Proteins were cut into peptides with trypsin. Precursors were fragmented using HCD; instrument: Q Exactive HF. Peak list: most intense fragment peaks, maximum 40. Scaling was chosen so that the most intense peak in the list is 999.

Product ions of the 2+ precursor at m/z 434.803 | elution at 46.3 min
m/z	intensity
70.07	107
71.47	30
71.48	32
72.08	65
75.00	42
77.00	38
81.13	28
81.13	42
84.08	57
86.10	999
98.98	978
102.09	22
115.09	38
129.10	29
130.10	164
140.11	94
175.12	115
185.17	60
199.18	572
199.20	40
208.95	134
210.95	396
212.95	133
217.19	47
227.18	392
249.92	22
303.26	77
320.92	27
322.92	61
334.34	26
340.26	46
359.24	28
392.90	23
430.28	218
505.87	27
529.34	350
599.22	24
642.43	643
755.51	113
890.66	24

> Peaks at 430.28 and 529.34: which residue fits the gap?
The difference is 99.06, which corresponds to valine (V), residue mass 99.07.

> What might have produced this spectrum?
ILLVAK[Propionyl]R, fairly high, 90%

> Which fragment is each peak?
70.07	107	unknown
71.47	30	unknown
71.48	32	unknown
72.08	65	immonium V
75.00	42	unknown
77.00	38	unknown
81.13	28	unknown
81.13	42	unknown
84.08	57	unknown
86.10	999	immonium L/I
98.98	978	unknown
102.09	22	unknown
115.09	38	unknown
129.10	29	unknown
130.10	164	unknown
140.11	94	unknown
175.12	115	y1
185.17	60	unknown
199.18	572	a2
199.20	40	unknown
208.95	134	unknown
210.95	396	unknown
212.95	133	unknown
217.19	47	unknown
227.18	392	b2
249.92	22	unknown
303.26	77	unknown
320.92	27	unknown
322.92	61	unknown
334.34	26	unknown
340.26	46	b3
359.24	28	y2
392.90	23	unknown
430.28	218	y3
505.87	27	unknown
529.34	350	y4
599.22	24	unknown
642.43	643	y5
755.51	113	y6
890.66	24	unknown